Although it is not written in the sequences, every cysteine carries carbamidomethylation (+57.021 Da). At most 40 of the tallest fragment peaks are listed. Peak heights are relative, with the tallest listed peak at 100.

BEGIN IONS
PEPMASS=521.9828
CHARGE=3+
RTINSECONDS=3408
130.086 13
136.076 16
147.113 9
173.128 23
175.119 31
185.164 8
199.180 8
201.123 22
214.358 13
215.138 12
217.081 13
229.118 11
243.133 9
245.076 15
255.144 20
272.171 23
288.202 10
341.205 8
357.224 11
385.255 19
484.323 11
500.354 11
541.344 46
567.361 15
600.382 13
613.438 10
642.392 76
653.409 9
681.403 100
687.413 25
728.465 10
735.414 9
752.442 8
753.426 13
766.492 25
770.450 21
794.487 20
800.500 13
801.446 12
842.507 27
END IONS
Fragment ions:
175.119  y1
272.171  y2
385.255  y3
484.323  y4
541.344  y5
642.392  y6
770.450  y7
201.123  b2
357.224  b3
567.361  b5
681.403  b6
341.205  b6^2+
794.487  b7
255.144  y2-NH3
752.442  y7-H2O
753.426  y7-NH3
173.128  a2
653.409  a6
766.492  a7
Plausible peptides:
* TVRPLNIQTGVLPR: 0.99
Monoisotopic mass: 1562.9257 Da
Error: +0.6 ppm
Explained intensity: 65%
Measured neutral mass: 1562.927 Da
Likely also present: TTNDLLLVR (2+), giving y4 500.354, y5 613.438, y6 728.465, y7 842.507

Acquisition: Cleaved with trypsin. Instrument = Q Exactive.